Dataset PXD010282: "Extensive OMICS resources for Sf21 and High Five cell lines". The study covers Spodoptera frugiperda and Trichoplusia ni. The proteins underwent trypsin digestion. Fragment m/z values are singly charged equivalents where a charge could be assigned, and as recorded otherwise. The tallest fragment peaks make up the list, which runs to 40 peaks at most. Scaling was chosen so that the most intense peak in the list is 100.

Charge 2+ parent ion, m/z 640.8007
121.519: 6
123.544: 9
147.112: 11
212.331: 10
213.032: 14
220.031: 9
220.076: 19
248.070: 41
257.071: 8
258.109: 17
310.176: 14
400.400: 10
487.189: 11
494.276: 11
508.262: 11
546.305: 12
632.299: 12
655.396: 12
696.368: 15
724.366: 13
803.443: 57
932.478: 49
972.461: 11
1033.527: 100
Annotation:
1033.53 → y9
803.44 → y7
932.48 → y8
248.07 → b2
220.08 → a2
310.18 → y2
546.31 → y4
508.26 → y9-H2O++
147.11 → y1
First choice: SC(cam)TEGSLHVYK
Match probability: 99%
Modified residues: carbamidomethylation on C2 | Formula: C54H85N15O19S | Calculated mass: 1279.5867 Da | Precursor error: +0.1 ppm | Explained intensity: 65% | Backbone bonds with an ion: 6 of 10 | Stretches of unproven order: S1-C2, G5-L7, H8-V9